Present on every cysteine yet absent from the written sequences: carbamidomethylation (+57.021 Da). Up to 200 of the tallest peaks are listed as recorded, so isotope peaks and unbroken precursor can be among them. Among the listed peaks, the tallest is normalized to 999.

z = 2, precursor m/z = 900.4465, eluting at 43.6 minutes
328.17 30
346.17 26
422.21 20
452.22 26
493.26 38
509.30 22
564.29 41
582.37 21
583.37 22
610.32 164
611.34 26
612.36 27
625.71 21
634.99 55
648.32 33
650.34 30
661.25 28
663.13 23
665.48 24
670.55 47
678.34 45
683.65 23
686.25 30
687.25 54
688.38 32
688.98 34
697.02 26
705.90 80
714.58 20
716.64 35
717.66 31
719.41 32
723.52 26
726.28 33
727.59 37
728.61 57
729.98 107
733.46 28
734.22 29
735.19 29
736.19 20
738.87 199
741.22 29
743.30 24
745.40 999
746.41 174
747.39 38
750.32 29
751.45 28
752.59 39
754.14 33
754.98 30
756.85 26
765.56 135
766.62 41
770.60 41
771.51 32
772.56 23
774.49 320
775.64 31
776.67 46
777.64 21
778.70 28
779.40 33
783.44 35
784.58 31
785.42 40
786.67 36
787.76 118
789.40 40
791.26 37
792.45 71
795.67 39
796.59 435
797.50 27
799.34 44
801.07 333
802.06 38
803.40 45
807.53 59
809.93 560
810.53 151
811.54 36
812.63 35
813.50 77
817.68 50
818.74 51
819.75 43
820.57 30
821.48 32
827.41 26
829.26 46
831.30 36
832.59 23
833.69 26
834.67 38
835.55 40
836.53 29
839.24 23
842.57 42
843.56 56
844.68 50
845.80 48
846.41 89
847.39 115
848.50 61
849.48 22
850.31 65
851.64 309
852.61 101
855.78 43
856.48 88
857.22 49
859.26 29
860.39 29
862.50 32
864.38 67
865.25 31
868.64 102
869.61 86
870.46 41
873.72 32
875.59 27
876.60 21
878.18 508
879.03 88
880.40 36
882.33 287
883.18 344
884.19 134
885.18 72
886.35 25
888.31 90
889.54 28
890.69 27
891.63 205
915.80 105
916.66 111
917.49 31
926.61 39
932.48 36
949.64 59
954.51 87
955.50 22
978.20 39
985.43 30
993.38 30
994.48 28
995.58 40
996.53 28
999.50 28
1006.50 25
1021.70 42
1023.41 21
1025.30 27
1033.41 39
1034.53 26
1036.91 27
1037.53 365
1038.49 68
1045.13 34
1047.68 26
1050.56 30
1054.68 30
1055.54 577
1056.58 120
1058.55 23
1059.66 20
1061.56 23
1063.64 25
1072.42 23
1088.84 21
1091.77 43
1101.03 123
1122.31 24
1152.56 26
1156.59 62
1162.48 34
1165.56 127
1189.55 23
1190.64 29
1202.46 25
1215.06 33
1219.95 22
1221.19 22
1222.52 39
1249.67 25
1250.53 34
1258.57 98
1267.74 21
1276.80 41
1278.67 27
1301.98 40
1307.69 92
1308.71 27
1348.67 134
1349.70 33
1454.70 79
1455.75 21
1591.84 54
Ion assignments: 452.22: y4, 648.32: y6 +PV, 745.40: y7 +P, 846.41: y8 +T, 1307.69: y12, 1454.70: y13 +F, 1591.84: y14 +H, 796.59: y14^2, 346.17: b3 +AHH, 493.26: b4 +F, 678.34: b6 +GK, 954.51: b8 +EF, 1055.54: b9 +T, 1152.56: b10 +P, 1249.67: b11 +P, 1348.67: b12 +V, 738.87: b13^2 +Q, 774.49: b14^2 +A, 809.93: b15^2 +A, 328.17: b3-H2O, 789.40: b7-H2O, 1037.53: b9-H2O, 779.40: a7, 891.63: prec-H2O^2, 746.41: y7 13C, 955.50: b8 13C, 1056.58: b9 13C, 1308.71: y12 13C, 1349.70: b12 13C, 1455.75: y13 13C
Candidates, best first:
* AHHFGKEFTPPVQAAY (99%)
Elemental formula: C85H118N22O22
Calculated mass: 1798.8791 Da
Precursor mass error: -0.4 ppm
Bond coverage: 12 of 15
From protein: Hemoglobin subunit beta (HBB, P68871)
Taxon: Homo sapiens
Residues the ladder does not order: A1-H2, G5-K6, E7-F8

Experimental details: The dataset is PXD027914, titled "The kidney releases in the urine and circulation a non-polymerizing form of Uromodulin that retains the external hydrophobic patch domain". Sample species: Homo sapiens. Sample conditions: method: Orbitrap Fusion Lumos, chymotrypsin digest, CID. Proteins were digested with chymotrypsin. Peptide fragmentation: CID. MS2 resolution: low (0.5 m/z tolerance).